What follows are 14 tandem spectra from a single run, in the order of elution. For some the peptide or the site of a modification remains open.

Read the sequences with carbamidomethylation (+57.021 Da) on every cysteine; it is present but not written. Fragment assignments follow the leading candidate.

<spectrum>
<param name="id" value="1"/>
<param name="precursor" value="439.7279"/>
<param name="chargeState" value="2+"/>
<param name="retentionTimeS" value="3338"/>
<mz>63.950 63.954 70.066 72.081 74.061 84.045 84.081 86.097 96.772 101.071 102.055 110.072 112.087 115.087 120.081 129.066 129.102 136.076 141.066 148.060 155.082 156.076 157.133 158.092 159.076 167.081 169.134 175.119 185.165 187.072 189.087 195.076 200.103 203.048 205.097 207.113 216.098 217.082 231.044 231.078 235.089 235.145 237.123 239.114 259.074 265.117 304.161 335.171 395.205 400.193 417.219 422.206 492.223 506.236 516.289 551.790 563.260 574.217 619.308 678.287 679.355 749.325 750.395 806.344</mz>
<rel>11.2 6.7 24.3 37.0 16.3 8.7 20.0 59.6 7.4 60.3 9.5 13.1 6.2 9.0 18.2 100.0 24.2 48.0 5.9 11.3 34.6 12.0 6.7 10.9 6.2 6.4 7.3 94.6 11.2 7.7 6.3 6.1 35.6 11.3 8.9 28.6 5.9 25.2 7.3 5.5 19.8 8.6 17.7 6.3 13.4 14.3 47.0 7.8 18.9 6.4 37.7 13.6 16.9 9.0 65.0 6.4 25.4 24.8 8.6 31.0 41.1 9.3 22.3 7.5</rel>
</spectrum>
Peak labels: 72.081: imm. V | 84.045: imm. Q-NH3 | 101.071: a2 | 112.087: imm. R-NH3 | 129.066: b2 | 136.076: imm. Y | 158.092: y1-NH3 | 175.119: y1 | 200.103: b3 | 400.193: y3-NH3 | 417.219: y3 | 516.289: y4 | 679.355: y5 | 750.395: y6
Match: GAAYVNQR
Certainty: secure

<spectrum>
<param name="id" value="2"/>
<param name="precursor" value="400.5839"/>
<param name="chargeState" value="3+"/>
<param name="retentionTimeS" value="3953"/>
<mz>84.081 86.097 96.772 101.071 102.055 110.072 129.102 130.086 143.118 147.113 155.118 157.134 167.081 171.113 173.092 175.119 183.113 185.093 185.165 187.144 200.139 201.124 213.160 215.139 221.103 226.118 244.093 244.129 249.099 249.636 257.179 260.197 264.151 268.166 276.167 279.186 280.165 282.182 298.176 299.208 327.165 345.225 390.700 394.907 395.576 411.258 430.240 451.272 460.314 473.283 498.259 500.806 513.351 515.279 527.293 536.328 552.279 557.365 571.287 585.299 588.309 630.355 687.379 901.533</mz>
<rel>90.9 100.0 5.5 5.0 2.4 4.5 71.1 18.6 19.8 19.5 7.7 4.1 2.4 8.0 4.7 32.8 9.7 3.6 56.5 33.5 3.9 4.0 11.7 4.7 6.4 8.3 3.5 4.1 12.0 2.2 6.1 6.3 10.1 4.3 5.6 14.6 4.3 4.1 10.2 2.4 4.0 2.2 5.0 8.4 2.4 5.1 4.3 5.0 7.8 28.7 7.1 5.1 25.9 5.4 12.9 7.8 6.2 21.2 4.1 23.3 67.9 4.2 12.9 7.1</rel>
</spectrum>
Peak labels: 84.081: imm. K-NH3 | 86.097: imm. L/I | 129.102: y1-H2O | 130.086: y1-NH3 | 147.113: y1 | 183.113: b2-NH3 | 187.144: y3(2+) | 200.139: b2 | 260.197: y2 | 279.186: y5(2+) | 280.165: int(PSI-H2O) | 282.182: b3-NH3 | 298.176: int(PSI) | 299.208: b3 | 394.907: prec-NH3(3+) | 411.258: int(PSII) | 451.272: y8(2+) | 460.314: y4 | 498.259: b5-NH3 | 500.806: y9(2+) | 515.279: b5 | 536.328: y10(2+) | 557.365: y5 | 901.533: y8
Match: KAVTDKPSIIK
Certainty: favoured
Close rivals: KAVTDKPSLIK [outside chance]

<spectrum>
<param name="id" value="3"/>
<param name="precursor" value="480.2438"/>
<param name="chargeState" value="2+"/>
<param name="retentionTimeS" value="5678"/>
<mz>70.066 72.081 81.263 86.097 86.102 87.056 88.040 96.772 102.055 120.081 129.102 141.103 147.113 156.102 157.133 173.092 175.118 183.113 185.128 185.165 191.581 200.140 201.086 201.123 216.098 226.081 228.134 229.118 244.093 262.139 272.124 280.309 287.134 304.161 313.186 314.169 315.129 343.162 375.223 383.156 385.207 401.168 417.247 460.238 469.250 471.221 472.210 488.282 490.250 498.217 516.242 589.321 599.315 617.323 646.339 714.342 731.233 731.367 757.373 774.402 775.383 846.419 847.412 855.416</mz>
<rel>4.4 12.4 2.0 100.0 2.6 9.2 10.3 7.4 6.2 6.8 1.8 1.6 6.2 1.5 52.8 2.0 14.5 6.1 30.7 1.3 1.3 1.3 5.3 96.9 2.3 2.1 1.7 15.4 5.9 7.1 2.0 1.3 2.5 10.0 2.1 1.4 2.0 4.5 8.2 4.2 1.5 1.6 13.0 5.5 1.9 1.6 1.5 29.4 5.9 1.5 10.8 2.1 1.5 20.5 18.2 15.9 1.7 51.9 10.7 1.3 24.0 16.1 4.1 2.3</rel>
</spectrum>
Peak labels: 86.097: imm. L/I | 87.056: imm. N | 88.040: a1 | 102.055: imm. E | 157.133: int(AI-CO) | 173.092: int(EA-CO) | 175.118: y1 | 185.128: int(AI) | 200.140: int(LN-CO) | 201.086: int(EA) | 201.123: a2 | 216.098: int(NE-CO) | 226.081: int(NE-H2O) | 228.134: int(LN) | 229.118: b2 | 244.093: int(NE) | 287.134: y2-NH3 | 304.161: y2 | 314.169: int(EAI) | 315.129: int(NEA) | 343.162: b3 | 417.247: y3 | 472.210: b4 | 488.282: y4 | 599.315: y5-H2O | 617.323: y5 | 714.342: y6-NH3 | 731.367: y6
Match: DLNEAIER
Certainty: secure

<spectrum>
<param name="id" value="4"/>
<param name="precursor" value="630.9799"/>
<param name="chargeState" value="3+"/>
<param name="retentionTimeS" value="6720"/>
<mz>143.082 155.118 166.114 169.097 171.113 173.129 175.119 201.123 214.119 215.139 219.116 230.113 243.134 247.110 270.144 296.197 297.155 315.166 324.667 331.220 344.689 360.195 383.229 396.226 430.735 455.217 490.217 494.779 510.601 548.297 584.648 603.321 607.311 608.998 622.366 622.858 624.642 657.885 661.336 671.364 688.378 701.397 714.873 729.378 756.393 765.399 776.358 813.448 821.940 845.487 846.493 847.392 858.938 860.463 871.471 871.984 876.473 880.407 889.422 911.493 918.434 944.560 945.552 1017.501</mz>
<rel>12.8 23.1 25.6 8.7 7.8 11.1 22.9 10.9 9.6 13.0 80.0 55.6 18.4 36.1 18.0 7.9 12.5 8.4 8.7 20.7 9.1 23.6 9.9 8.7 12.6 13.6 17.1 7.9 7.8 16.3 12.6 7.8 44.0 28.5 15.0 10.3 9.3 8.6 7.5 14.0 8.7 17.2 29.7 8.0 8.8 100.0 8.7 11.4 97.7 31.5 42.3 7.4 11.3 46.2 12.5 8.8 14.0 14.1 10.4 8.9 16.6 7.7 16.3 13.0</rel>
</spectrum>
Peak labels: 171.113: b2 | 175.119: y1 | 324.667: y5(2+) | 490.217: y8(2+) | 624.642: prec-H2O(3+) | 880.407: y16-NH3(2+) | 911.493: b9
Match: IGGIADIRDESDREGMR with an M+1 precursor
Certainty: uncertain

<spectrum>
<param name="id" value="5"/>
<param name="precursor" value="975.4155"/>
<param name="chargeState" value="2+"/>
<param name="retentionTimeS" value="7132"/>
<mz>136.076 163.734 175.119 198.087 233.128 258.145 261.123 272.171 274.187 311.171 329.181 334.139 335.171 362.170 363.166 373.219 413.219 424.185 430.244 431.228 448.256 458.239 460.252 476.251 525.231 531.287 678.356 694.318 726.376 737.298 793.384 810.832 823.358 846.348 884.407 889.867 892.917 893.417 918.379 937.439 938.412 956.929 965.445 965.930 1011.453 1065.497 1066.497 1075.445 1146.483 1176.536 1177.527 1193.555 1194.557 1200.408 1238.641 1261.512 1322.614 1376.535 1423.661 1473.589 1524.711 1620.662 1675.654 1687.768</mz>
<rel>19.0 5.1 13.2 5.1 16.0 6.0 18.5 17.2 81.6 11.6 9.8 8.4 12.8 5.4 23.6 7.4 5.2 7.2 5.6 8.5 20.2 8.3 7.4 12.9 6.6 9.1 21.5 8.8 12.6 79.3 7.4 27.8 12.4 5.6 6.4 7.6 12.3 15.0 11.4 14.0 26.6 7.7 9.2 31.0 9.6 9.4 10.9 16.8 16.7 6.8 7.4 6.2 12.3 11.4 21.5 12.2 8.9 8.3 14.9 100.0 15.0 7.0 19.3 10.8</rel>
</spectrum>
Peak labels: 175.119: y1 | 258.145: b3 | 274.187: y2 | 311.171: b4-H2O | 329.181: b4 | 363.166: int(GSAF) | 448.256: a5 | 458.239: b5-H2O | 476.251: b5 | 737.298: y13(2+) | 810.832: y14(2+) | 846.348: y15(2+) | 889.867: y16(2+) | 918.379: y17(2+) | 1146.483: y10 | 1261.512: y11 | 1376.535: y12 | 1473.589: y13 | 1620.662: y14 | 1675.654: b16
Match: IGSAFPDDGHDETSMDVR with an M+1 precursor
Certainty: probable

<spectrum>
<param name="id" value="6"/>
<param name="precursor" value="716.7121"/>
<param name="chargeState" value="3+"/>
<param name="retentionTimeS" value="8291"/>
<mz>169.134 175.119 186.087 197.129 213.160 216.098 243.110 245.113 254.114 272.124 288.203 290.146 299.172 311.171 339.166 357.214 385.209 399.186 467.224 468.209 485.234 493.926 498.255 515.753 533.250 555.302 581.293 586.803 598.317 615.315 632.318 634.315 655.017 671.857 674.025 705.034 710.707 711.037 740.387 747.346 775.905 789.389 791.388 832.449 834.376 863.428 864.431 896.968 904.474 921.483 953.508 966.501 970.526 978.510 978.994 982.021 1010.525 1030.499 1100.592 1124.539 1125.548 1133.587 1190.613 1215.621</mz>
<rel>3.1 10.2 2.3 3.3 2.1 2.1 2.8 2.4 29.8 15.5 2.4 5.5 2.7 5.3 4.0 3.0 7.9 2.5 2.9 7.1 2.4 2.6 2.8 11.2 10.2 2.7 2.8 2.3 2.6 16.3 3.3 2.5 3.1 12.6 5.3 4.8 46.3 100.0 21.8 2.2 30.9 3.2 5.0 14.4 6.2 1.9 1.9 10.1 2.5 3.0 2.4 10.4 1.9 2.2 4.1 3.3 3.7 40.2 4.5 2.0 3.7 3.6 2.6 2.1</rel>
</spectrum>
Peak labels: none made
Match: none found

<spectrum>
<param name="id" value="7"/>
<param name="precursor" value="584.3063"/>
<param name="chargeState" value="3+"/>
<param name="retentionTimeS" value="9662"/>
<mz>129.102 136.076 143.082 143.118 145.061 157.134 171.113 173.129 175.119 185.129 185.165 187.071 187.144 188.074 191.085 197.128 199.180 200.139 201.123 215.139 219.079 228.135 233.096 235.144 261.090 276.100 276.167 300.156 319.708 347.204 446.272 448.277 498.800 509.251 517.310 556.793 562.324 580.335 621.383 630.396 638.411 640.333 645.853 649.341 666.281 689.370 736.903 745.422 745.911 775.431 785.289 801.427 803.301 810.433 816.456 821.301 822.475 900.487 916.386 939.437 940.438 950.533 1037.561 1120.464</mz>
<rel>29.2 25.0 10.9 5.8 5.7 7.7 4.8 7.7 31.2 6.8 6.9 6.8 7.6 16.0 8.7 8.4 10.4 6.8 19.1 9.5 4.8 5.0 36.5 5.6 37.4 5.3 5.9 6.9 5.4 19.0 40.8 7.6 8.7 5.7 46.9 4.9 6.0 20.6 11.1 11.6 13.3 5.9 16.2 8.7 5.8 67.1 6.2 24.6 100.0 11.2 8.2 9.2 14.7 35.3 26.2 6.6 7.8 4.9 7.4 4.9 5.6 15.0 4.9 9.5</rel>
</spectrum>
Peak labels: 145.061: b2 | 175.119: y1 | 276.167: y2 | 300.156: int(IAD) | 347.204: y3 | 446.272: y4 | 517.310: y5 | 630.396: y6 | 745.422: y7 | 816.456: y8
Match: SGETEDVTIADLAVATR with an M+3 precursor
Certainty: probable

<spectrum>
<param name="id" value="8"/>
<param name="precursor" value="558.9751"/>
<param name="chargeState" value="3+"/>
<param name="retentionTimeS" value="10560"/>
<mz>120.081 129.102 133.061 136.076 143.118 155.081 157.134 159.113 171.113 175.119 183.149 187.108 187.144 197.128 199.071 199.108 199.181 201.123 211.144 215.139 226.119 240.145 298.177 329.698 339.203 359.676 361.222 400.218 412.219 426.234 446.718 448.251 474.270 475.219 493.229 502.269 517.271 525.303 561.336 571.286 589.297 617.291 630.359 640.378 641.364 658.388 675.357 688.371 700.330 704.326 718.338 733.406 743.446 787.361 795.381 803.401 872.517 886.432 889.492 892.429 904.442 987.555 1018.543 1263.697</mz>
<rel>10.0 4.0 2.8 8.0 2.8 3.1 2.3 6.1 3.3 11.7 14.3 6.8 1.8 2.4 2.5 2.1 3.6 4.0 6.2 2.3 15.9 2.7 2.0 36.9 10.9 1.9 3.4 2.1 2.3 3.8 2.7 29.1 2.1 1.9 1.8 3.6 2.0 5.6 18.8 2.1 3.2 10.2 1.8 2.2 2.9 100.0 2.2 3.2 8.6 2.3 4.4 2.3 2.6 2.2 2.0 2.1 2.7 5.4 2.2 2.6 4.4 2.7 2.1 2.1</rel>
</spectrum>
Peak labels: none made
Match: none found

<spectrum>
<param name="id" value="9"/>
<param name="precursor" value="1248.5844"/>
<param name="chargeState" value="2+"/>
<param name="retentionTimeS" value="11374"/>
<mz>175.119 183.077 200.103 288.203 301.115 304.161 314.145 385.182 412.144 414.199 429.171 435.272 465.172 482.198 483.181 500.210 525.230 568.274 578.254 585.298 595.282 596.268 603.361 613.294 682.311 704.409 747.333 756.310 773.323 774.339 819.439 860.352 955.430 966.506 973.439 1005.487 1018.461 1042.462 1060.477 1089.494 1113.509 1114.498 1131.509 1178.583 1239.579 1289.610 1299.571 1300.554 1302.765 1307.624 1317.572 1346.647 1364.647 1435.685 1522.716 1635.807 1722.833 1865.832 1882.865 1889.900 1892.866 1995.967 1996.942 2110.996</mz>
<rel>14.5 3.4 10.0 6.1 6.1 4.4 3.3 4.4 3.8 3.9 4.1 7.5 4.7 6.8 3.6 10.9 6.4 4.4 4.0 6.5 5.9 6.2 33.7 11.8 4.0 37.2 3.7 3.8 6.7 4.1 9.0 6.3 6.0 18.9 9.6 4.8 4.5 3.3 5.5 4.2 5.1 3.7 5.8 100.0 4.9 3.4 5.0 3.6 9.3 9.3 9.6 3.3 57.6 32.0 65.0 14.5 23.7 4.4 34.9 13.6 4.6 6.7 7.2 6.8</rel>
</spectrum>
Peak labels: 175.119: y1 | 183.077: b2-H2O | 288.203: y2 | 435.272: y3 | 595.282: b12(2+) | 603.361: y5 | 704.409: y6 | 774.339: b7 | 819.439: y7 | 966.506: y8 | 1178.583: y10 | 1239.579: prec-H2O(2+) | 1289.610: y11-H2O | 1307.624: y11 | 1346.647: y12-H2O | 1364.647: y12 | 1435.685: y13 | 1522.716: y14 | 1635.807: y15 | 1722.833: y16 | 1865.832: y17-NH3 | 1882.865: y17
Match: GE[Methyl]GKDICSLSAGEPDFDTPAFIR
Certainty: uncertain
Close rivals: GEGKD[Methyl]ICSLSAGEPDFDTPAFIR [outside chance]; GEGK[Methyl]DICSLSAGEPDFDTPAFIR [outside chance]

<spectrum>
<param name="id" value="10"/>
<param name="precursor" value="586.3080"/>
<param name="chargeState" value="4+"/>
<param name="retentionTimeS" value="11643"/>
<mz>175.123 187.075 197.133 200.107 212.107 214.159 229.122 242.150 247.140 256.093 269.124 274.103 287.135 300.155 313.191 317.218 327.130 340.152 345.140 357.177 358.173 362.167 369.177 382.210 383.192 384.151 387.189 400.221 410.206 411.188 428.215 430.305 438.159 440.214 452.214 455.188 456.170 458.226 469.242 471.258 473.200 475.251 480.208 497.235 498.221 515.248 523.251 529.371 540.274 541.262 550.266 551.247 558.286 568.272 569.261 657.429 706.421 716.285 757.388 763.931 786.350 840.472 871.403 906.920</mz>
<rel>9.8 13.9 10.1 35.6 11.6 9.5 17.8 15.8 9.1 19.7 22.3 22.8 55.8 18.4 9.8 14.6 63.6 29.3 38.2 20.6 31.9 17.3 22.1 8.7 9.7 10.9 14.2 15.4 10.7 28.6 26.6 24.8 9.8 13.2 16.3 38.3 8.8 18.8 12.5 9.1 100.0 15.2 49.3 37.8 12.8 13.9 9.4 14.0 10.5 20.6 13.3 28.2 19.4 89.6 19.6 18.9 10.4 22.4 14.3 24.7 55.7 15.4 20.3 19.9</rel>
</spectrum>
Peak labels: 274.103: a3 | 317.218: y3 | 430.305: y4 | 529.371: y5 | 657.429: y7 | 706.421: y14(2+) | 716.285: b6 | 757.388: y21(3+) | 763.931: y15(2+) | 786.350: b14(2+) | 871.403: b16(2+) | 906.920: b17(2+)
Match: ADDREEVDQ[Deamidated]LRAGDLGAVLGLK with an M+1 precursor
Certainty: favoured

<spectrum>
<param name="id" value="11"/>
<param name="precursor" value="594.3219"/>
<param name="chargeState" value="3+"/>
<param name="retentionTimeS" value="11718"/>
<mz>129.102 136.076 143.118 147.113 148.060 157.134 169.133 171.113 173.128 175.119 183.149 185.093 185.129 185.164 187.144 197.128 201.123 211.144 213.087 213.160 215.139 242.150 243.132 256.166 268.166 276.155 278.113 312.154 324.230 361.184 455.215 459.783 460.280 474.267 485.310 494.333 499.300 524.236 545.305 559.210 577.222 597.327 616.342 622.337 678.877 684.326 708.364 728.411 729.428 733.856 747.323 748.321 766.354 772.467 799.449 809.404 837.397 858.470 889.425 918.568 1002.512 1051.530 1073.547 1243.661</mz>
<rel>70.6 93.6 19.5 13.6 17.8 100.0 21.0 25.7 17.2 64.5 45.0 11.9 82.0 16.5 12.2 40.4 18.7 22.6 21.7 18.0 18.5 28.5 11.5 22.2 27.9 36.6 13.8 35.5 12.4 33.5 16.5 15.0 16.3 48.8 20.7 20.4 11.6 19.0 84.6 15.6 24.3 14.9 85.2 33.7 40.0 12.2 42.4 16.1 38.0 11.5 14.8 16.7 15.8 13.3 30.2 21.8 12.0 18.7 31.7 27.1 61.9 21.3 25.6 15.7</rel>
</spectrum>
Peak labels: 175.119: y1 | 187.144: a2 | 197.128: b2-H2O | 215.139: b2 | 256.166: int(LAA) | 268.166: b3-H2O | 312.154: int(PVD) | 361.184: y3 | 455.215: int(PDLE) | 474.267: y4 | 524.236: int(PVDPD) | 545.305: y5 | 597.327: b6 | 616.342: y6 | 729.428: y7 | 809.404: b8 | 858.470: y8 | 1051.530: b10
Match: ITAPVDPDLELAAIADR with an M+1 precursor
Certainty: secure

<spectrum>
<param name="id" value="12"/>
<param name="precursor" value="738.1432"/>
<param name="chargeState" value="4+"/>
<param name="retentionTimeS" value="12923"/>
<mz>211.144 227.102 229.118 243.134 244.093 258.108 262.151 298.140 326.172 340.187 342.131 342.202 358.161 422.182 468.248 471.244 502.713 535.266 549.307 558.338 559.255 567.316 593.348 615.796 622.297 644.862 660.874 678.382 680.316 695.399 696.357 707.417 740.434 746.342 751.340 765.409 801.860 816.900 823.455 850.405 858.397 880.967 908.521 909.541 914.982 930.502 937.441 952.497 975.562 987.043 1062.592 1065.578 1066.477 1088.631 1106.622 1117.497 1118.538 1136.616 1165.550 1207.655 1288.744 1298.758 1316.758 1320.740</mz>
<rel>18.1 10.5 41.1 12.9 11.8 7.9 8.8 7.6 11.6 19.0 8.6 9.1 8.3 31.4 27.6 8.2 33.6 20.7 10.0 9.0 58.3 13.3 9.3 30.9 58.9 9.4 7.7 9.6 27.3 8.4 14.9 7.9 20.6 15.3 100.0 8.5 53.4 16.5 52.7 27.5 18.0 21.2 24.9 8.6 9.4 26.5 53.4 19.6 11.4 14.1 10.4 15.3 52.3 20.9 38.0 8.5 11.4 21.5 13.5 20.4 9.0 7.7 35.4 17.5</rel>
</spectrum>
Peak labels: 229.118: b2 | 262.151: y2 | 340.187: int(PIE) | 342.202: b3 | 422.182: y3 | 468.248: int(PIEQ) | 471.244: b4 | 535.266: y4 | 567.316: int(PIEQV) | 622.297: y5 | 678.382: int(PLPIEQ) | 696.357: int(PIEQVE) | 740.434: b6 | 751.340: y6 | 816.900: y14(2+) | 850.405: y7 | 908.521: b8 | 937.441: y8 | 1066.477: y9 | 1165.550: y10
Match: DLLELRPAPVPLPIEQVESVESICSR with an M+3 precursor
Certainty: favoured
Close rivals: DLLELRPAPVPLPIEQ[Deamidated]VESVESICSR with an M+2 precursor [outside chance]

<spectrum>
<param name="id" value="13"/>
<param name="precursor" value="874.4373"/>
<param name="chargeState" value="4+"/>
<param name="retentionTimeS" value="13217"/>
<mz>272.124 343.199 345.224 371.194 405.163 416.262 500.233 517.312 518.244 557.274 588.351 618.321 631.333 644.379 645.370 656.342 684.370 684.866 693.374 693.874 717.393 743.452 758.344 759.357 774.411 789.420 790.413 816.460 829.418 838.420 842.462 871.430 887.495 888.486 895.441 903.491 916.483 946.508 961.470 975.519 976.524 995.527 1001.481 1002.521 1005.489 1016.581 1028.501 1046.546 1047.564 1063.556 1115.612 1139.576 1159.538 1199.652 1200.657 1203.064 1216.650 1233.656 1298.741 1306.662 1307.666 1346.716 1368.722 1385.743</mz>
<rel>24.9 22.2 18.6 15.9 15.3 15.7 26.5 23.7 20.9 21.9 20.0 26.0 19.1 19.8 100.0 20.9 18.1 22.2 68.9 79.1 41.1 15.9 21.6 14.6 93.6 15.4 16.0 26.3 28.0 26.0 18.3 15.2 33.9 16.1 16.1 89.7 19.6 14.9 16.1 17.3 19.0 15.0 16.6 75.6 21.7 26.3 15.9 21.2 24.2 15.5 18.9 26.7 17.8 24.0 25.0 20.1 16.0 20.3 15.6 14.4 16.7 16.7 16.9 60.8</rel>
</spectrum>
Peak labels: 272.124: b3 | 343.199: a4 | 345.224: y3 | 371.194: b4 | 416.262: y4 | 517.312: y5 | 557.274: b5 | 588.351: y6 | 645.370: y7 | 656.342: b6 | 774.411: y8 | 829.418: b16-H2O(2+) | 838.420: b16(2+) | 887.495: y9 | 895.441: b17-NH3(2+) | 1002.521: y10 | 1115.612: y11 | 1216.650: y12
Match: VGDVWVGSEHPVVVQSMINEDTLDIEGATAGIR with an M+1 precursor
Certainty: uncertain
Close rivals: VGDVWVGSEHPVVVQSMIN[Deamidated]EDTLDIEGATAGIR [outside chance]

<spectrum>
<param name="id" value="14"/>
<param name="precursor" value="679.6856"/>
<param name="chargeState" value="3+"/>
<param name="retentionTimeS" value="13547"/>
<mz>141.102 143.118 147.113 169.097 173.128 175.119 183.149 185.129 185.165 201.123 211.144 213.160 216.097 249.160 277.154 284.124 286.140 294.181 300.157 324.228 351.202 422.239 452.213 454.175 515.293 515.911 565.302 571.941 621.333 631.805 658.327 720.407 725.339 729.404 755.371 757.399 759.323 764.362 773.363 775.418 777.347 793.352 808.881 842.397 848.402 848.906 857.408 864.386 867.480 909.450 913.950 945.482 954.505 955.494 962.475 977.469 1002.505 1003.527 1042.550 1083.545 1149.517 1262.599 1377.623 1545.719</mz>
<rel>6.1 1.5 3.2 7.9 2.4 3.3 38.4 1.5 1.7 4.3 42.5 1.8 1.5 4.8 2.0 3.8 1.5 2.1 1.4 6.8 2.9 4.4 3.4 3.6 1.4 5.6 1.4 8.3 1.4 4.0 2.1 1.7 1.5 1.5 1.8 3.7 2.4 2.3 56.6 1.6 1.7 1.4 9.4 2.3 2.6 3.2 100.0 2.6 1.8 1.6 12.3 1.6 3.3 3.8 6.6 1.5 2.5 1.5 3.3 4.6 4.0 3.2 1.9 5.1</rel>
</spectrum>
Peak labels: 141.102: int(PA-CO) | 147.113: y1 | 169.097: int(PA) | 173.128: int(LS-CO) | 183.149: a2 | 201.123: int(LS) | 211.144: b2 | 277.154: y2-NH3 | 284.124: int(PAD) | 286.140: int(DLG) | 294.181: y2 | 300.157: int(ADL) | 324.228: b3 | 351.202: y3 | 422.239: y4 | 452.213: int(PAPAD) | 571.941: y17(3+) | 631.805: y12(2+) | 764.362: y15-H2O(2+) | 773.363: y15(2+) | 777.347: y7 | 808.881: y16(2+) | 848.402: y17-H2O(2+) | 848.906: y17-H2O(2+) M+1 | 857.408: y17(2+) | 864.386: y8 | 913.950: y18(2+) | 962.475: y19(2+) | 977.469: y9 | 1042.550: b11-H2O | 1149.517: y11 | 1262.599: y12 | 1377.623: y13 | 1545.719: y15
Match: IPIPAPADLGDLSGFEAGFK, carrying a sodium ion in place of a proton (+21.982 Da) at an undetermined site
Certainty: probable

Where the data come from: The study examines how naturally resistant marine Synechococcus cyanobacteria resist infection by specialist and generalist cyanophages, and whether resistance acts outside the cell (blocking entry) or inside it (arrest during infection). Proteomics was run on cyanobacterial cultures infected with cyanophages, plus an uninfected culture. Sample details: organism: Synechococcus; treatment: cyanophage infection. Proteolytic enzyme: trypsin. Mass spectrometer Q Exactive, fragmentation HCD.